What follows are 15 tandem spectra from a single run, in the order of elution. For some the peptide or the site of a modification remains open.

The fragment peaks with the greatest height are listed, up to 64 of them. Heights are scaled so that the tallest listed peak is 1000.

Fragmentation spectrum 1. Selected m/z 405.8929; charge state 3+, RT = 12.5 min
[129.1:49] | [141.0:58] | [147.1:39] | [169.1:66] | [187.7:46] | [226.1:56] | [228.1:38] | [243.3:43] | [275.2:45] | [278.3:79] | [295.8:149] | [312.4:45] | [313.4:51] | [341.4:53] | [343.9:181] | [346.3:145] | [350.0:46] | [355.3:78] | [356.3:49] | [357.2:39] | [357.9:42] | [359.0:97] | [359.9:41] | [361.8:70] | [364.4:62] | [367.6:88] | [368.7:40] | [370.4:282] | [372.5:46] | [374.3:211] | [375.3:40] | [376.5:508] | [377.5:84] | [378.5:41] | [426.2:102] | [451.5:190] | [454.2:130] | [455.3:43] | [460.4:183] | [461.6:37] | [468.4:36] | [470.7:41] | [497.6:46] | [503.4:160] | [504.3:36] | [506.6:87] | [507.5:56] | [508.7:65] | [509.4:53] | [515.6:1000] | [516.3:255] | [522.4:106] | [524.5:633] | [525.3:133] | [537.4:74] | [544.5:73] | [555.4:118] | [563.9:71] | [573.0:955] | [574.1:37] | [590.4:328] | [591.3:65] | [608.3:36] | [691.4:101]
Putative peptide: APQEVTSEVKK (0.99)
Explained peaks: 515.6 y9-H2O²⁺, 573.0 y10²⁺, 524.5 y9²⁺, 590.4 y5, 374.3 y3, 451.5 y8-H2O²⁺, 460.4 y8²⁺, 503.4 y4, 295.8 y5²⁺, 346.3 y6²⁺, 426.2 b4, 691.4 y6, 169.1 b2, 591.3 y5 13C, 275.2 y2, 375.3 y3 13C, 147.1 y1, 504.3 y4 13C

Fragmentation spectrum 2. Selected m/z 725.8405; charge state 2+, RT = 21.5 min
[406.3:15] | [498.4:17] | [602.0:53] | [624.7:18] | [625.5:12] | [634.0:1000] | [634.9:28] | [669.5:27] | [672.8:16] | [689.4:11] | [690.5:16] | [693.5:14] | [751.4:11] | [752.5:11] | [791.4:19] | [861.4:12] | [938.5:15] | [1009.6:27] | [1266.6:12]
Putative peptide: LAPC[+57.0215]AM[+15.9949]AAQDTSAK (0.90)
Explained peaks: 634.0 y12²⁺, 669.5 y13²⁺, 1009.6 y10, 406.3 y4

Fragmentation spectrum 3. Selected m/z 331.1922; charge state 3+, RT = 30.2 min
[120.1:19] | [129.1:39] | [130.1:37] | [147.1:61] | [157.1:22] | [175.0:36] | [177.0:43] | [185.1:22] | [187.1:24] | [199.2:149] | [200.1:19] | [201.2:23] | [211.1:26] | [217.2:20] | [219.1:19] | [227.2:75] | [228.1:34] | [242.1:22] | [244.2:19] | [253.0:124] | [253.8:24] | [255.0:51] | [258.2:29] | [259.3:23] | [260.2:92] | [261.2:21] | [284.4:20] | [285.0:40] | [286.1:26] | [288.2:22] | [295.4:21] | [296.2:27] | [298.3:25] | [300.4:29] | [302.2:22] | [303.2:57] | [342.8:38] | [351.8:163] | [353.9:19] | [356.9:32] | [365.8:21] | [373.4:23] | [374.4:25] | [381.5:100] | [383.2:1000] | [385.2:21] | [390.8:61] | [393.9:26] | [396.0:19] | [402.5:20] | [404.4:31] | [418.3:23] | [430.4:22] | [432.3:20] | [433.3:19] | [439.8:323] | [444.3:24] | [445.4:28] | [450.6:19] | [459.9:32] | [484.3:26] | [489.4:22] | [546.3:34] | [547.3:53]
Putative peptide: LLFAEDRK (0.99)
Explained peaks: 383.2 y6²⁺, 439.8 y7²⁺, 199.2 a2, 227.2 b2, 147.1 y1, 303.2 y2, 547.3 y4, 418.3 y3

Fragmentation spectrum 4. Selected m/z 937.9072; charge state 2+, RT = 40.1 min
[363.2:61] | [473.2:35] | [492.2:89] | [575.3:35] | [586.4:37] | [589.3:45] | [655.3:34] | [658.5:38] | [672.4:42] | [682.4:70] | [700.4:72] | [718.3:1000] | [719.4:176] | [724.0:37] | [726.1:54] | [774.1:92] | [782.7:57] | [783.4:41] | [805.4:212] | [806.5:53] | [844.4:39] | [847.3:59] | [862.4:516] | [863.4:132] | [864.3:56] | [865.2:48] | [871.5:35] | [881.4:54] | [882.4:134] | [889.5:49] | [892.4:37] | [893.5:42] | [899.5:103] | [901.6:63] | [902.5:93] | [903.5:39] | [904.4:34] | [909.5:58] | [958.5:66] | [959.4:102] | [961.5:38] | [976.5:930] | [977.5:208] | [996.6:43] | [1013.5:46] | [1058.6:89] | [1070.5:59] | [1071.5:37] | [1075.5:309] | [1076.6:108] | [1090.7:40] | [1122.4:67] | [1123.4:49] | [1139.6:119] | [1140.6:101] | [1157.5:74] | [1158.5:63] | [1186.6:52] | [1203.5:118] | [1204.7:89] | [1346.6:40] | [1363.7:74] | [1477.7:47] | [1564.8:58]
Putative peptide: FYSNC[+57.0215]QVNGSPEETSR (0.99)
Explained peaks: 718.3 y6, 976.5 y9, 862.4 y8, 1075.5 y10, 805.4 y7, 977.5 y9 13C, 719.4 y6 13C, 882.4 b7-NH3, 863.4 y8 13C, 1139.6 b10-H2O, 1203.5 y11, 1076.6 y10 13C, 899.5 b7, 959.4 y9-NH3, 1140.6 b10-H2O 13C, 774.1 y14-H2O²⁺, 1204.7 y11 13C, 492.2 y4, 1157.5 b10, 1363.7 y12, 700.4 y6-H2O, 682.4 y12²⁺, 958.5 y9-H2O, 1158.5 b10 13C, 363.2 y3, 1070.5 b9, 1564.8 y14, 881.4 b7-H2O, 806.5 y7 13C, 1186.6 y11-NH3, 1477.7 y13, 1013.5 b8, 672.4 b5, 783.4 b6-NH3, 1346.6 y12-NH3, 844.4 y8-H2O, 1071.5 b9 13C, 871.5 a7, 655.3 b5-NH3

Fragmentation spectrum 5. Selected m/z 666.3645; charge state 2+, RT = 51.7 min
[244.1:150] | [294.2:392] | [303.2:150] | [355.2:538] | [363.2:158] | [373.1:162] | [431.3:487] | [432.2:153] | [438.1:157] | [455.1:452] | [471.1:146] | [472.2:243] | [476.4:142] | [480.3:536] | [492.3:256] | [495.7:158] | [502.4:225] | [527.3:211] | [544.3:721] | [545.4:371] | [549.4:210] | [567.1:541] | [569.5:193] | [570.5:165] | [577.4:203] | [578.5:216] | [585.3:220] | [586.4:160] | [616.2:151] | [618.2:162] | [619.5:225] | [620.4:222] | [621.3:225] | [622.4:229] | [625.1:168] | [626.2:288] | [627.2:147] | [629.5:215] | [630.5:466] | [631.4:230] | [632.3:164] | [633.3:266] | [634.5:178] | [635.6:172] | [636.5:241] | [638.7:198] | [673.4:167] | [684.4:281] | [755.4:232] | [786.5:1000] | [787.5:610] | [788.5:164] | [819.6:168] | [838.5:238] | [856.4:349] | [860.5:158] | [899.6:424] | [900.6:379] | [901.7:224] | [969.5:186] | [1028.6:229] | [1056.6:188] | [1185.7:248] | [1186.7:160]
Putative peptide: AREDLVATLSEK (0.99)
Explained peaks: 431.3 y8²⁺, 455.1 b4-NH3, 856.4 b8, 684.4 b6, 1185.7 b11, 472.2 b4, 838.5 b8-H2O, 755.4 b7, 1028.6 a10, 585.3 b5, 577.4 y5, 1056.6 b10, 969.5 b9, 1186.7 b11 13C, 860.5 y8, 363.2 y3, 476.4 y4

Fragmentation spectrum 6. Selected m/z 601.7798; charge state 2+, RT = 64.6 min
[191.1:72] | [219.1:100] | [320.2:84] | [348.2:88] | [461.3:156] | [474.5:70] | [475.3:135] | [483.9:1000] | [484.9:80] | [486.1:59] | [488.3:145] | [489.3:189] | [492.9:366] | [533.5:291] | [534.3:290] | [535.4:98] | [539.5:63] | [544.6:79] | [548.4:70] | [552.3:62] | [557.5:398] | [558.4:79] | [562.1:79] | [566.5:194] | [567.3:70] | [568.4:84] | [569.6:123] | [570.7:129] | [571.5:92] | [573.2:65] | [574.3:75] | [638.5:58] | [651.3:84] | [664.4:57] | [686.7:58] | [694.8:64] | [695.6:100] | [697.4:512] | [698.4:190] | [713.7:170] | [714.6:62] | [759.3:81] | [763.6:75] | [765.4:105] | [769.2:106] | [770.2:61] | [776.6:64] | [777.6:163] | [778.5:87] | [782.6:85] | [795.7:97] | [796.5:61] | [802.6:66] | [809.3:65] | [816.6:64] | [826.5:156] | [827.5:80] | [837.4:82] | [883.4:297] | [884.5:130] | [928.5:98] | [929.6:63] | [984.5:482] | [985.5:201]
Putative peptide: AFTGEYWNSK (0.99)
Explained peaks: 483.9 y8-H2O²⁺, 697.4 y5, 984.5 y8, 557.5 y9-H2O²⁺, 492.9 y8²⁺, 883.4 y7, 534.3 y4, 985.5 y8 13C, 566.5 y9²⁺, 698.4 y5 13C, 826.5 y6, 488.3 b5-H2O, 884.5 y7 13C, 219.1 b2, 535.4 y4 13C, 348.2 y3, 651.3 b6-H2O, 320.2 b3, 837.4 b7-H2O, 191.1 a2

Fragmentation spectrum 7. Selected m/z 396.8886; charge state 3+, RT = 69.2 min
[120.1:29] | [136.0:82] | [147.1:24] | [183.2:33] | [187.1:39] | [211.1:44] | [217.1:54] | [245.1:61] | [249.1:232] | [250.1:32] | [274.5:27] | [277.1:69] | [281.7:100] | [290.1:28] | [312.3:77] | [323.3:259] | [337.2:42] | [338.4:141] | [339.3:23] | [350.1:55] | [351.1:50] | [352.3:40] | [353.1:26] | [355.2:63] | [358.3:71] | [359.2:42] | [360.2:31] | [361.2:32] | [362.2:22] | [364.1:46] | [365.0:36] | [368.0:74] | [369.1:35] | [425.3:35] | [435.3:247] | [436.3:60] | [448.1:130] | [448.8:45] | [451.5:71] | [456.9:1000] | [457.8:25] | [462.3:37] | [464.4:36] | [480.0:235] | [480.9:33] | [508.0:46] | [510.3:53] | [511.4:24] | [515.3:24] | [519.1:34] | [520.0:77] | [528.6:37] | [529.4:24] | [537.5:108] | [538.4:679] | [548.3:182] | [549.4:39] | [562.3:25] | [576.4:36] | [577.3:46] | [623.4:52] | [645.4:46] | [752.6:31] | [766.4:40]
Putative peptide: LYC[+57.0215]EIHLLK (0.99)
Explained peaks: 456.9 y7²⁺, 538.4 y8²⁺, 249.1 a2, 548.3 b4-H2O, 448.1 y7-H2O²⁺ or y7-NH3²⁺, 136.0 imm Y, 277.1 b2, 510.3 y4, 623.4 y5, 549.4 b4-H2O 13C, 752.6 y6, 511.4 y4 13C, 147.1 y1

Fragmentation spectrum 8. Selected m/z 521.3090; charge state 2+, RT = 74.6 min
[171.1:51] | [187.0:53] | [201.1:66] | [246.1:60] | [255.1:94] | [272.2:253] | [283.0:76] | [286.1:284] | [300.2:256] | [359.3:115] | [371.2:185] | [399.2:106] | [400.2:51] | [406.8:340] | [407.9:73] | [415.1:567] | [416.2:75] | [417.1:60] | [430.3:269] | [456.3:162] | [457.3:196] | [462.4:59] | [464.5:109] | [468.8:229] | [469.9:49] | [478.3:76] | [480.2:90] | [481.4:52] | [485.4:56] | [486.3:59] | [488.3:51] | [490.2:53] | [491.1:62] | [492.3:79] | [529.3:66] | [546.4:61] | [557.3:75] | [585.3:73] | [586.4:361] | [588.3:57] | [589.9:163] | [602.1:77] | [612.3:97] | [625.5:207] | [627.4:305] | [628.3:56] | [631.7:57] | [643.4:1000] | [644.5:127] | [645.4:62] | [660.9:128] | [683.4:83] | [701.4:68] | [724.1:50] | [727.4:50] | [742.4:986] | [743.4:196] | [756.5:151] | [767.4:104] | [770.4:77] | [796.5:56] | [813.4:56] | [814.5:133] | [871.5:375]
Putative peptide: ISAPSVKSPR (0.75) / something unlisted (0.25)
Explained peaks: 586.4 y5, 272.2 b3 or y2, 456.3 b5, 359.3 y3, 255.1 y2-NH3 or b3-NH3, 683.4 b7, 201.1 b2

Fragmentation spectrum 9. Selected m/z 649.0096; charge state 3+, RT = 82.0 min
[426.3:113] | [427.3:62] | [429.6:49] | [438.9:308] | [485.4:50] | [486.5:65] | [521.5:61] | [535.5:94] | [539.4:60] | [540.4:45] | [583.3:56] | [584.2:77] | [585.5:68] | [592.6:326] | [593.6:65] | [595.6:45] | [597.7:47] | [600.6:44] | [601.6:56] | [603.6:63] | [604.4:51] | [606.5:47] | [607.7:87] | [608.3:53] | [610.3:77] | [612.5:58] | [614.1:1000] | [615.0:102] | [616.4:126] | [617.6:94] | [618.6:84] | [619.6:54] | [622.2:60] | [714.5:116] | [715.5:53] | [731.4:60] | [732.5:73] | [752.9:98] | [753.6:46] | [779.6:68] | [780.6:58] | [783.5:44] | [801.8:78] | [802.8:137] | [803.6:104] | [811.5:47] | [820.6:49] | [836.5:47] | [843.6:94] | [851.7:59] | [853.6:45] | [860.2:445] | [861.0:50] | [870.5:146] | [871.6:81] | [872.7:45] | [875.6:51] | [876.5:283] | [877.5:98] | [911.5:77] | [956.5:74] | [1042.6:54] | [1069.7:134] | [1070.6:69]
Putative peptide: LLDVTREELPDTM[+15.9949]AAVR (0.90)
Explained peaks: 860.2 y15²⁺, 438.9 y8²⁺, 876.5 y8, 802.8 y14²⁺, 1069.7 b9, 752.9 y13²⁺, 877.5 y8 13C, 535.5 b9²⁺ or y14³⁺, 956.5 b8, 1070.6 b9 13C, 836.5 b15²⁺

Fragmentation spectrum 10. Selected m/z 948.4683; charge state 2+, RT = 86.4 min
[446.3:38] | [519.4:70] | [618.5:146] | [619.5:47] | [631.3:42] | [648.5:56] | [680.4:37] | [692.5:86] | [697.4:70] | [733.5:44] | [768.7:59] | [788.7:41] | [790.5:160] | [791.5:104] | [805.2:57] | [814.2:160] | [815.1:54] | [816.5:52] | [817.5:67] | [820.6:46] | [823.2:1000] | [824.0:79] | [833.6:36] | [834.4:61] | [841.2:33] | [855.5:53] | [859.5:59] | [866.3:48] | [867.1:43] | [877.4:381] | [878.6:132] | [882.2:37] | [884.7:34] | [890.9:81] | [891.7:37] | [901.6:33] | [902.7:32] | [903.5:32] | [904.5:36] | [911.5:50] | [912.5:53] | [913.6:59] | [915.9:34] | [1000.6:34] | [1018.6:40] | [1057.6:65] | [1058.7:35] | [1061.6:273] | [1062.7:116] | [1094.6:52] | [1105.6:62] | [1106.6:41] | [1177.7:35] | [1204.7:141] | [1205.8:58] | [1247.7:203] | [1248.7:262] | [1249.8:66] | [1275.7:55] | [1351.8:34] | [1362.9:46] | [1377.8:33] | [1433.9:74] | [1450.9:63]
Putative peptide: GGTSGSSSAFEHVFVGEIK (0.90)
Explained peaks: 1204.7 y10, 791.5 y7, 692.5 y6, 1057.6 y9, 1105.6 b12, 1205.8 y10 13C, 1275.7 y11, 1362.9 y12, 1106.6 b12 13C, 446.3 y4, 1058.7 y9 13C, 1351.8 b14

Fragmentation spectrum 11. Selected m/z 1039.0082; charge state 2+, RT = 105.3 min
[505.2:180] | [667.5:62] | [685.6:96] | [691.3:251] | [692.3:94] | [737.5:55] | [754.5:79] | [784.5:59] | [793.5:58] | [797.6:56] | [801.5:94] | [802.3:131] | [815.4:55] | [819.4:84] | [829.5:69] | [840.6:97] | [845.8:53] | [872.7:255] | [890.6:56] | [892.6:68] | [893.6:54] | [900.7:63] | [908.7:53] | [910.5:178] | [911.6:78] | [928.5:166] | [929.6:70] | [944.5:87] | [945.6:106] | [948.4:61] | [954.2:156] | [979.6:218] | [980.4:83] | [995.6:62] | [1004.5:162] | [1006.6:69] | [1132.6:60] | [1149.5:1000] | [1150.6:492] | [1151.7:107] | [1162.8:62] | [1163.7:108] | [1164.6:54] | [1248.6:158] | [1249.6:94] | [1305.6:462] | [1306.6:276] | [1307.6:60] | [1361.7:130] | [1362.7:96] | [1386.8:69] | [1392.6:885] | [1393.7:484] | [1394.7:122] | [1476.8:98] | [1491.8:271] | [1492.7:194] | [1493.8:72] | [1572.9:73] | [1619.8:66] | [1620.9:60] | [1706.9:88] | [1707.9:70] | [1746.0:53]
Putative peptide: IGSLSQVSGVLGC[+57.0215]QWGDEGK (0.99)
Explained peaks: 1149.5 y10, 1392.6 y13, 1150.6 y10 13C, 1393.7 y13 13C, 1305.6 y12, 1306.6 y12 13C, 1491.8 y14, 691.3 y6, 979.6 y8, 1492.7 y14 13C, 505.2 y5, 910.5 b10-H2O or y17²⁺, 928.5 b10, 1248.6 y11, 954.2 y18²⁺, 802.3 y7-NH3, 685.6 b7, 692.3 y6 13C, 1249.6 y11 13C, 1706.9 y16, 819.4 y7, 980.4 y8 13C, 754.5 b8-H2O, 1572.9 b15, 1707.9 y16 13C, 929.6 b10 13C, 1386.8 b14, 829.5 b9, 1619.8 y15, 667.5 b7-H2O, 1620.9 y15 13C, 1132.6 y10-NH3, 737.5 y14-H2O²⁺

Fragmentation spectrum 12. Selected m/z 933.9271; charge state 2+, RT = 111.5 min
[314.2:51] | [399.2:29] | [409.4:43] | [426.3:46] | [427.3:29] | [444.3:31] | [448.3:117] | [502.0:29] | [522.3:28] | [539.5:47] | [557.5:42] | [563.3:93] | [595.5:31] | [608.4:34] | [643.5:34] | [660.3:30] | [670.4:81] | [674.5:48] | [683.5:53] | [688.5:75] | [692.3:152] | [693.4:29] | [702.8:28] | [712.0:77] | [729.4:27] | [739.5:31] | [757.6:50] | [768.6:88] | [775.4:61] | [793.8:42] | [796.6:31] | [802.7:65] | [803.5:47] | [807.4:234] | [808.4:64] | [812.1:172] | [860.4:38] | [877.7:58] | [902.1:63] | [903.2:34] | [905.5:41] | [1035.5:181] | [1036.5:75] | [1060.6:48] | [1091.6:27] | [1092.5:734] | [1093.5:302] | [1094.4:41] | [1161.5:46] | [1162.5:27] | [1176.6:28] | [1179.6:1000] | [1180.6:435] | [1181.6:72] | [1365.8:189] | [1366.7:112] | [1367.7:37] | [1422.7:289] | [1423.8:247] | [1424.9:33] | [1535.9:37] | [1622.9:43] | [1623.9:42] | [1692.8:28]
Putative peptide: LMSLGWSGLDDEDC[+57.0215]IR (0.99)
Explained peaks: 1179.6 y10, 1092.5 y9, 1180.6 y10 13C, 1093.5 y9 13C, 1422.7 y12, 1423.8 y12 13C, 807.4 y6, 1365.8 y11, 1035.5 y8, 812.1 y14²⁺, 692.3 y5, 448.3 y3, 1366.7 y11 13C, 563.3 y4, 768.6 y13²⁺, 670.4 b6-H2O, 712.0 y12²⁺, 688.5 b6, 1036.5 y8 13C, 808.4 y6 13C, 775.4 b7, 683.5 y11²⁺, 314.2 b3-H2O, 1060.6 b10, 1161.5 y10-H2O, 693.4 y5 13C, 1692.8 b15

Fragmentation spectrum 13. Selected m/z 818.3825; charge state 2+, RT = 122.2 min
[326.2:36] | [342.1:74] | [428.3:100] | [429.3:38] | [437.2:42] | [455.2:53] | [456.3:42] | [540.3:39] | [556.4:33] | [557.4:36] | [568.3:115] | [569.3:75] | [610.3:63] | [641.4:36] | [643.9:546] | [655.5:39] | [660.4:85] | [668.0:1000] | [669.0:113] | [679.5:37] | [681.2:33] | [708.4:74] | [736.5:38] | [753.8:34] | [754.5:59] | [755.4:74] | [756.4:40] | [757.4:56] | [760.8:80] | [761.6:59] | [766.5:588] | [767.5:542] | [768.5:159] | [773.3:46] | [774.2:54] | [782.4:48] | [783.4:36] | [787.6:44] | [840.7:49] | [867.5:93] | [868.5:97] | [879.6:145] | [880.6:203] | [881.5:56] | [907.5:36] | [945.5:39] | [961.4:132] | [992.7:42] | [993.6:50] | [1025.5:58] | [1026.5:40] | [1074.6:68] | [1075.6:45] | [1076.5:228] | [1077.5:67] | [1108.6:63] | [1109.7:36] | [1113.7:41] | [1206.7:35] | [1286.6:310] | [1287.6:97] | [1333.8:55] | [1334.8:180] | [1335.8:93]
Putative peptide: GYEPIDFGFGGYWK (0.90)
Explained peaks: 643.9 y11²⁺, 1286.6 y11, 1076.5 y9, 879.6 b8, 961.4 y8, 1287.6 y11 13C, 708.4 y12²⁺, 1077.5 y9 13C, 610.3 y5, 757.4 y6

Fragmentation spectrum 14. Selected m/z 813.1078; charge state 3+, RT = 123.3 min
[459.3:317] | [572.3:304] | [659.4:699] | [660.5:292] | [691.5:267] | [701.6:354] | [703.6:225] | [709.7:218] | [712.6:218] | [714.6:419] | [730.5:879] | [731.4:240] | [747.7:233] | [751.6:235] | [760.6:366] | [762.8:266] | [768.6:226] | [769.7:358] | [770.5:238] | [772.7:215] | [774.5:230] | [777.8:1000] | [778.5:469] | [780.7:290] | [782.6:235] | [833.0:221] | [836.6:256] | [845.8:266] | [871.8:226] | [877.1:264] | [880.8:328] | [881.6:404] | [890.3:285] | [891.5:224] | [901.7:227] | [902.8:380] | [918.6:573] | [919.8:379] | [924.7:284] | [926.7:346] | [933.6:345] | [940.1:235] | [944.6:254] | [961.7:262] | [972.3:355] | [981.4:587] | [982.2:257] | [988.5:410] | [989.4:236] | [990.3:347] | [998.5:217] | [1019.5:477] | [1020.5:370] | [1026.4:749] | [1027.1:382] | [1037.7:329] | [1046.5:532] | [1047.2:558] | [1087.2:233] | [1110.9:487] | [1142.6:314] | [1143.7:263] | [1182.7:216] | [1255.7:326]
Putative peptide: SDLVNGKWELIYTTSASILQAK (0.99)
Explained peaks: 730.5 y7, 659.4 y6, 918.6 y9, 1046.5 b19²⁺, 1110.9 b20²⁺, 1019.5 y10, 1020.5 y10 13C, 760.6 b13²⁺, 769.7 y14²⁺, 990.3 b18²⁺, 926.7 y16²⁺, 933.6 b17²⁺, 1255.7 b11, 459.3 y4, 1142.6 b10, 660.5 y6 13C, 890.3 b16²⁺, 924.7 b17-H2O²⁺, 1143.7 b10 13C, 731.4 y7 13C, 751.6 b13-H2O²⁺, 1182.7 y11

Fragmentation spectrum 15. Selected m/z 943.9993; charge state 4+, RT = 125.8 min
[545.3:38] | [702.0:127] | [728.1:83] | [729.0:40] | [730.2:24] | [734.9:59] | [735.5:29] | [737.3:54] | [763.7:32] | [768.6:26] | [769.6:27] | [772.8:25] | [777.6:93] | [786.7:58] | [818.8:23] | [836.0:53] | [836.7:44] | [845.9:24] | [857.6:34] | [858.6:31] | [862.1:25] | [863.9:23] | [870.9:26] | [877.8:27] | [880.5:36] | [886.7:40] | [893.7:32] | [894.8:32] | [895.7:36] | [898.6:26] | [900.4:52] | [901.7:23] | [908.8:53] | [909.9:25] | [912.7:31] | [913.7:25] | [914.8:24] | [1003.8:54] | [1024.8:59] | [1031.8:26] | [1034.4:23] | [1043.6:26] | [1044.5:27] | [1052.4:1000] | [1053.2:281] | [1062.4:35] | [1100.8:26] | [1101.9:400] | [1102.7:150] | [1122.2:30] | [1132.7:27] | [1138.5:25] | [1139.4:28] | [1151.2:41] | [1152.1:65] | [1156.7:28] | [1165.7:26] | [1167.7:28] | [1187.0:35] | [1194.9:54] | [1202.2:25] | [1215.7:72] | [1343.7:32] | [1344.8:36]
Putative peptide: LFEEALKDPLNDSVVPDGYQEYLRPVLQQQLR (0.90)
Explained peaks: 1052.4 y17²⁺ or b19²⁺, 1101.9 y18²⁺, 702.0 y17³⁺, 777.6 b14-H2O²⁺, 728.1 b13-H2O²⁺, 1151.2 y19²⁺, 1156.7 b10

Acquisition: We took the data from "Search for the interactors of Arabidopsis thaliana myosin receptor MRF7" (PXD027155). This one is from Arabidopsis thaliana. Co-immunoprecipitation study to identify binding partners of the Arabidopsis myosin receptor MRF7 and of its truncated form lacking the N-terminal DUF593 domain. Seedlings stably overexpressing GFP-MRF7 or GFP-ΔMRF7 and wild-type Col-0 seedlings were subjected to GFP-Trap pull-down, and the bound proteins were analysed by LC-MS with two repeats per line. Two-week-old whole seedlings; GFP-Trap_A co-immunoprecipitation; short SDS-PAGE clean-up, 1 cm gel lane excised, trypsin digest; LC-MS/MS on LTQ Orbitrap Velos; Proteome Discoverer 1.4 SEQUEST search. Conditions of this sample: strain: Col-0; material: whole seedlings; genotype: overexpression of GFP-ΔMRF7 (lacking DUF593); treatment: GFP-Trap pull-down; time: 2 weeks; medium: half-strength MS agar; extract: GFP-Trap co-immunoprecipitate, in-gel trypsin digest. For digestion, trypsin was used. Precursors were fragmented using CID; instrument: LTQ Orbitrap Velos. Fragment masses are of low resolution, good to about 0.5 m/z.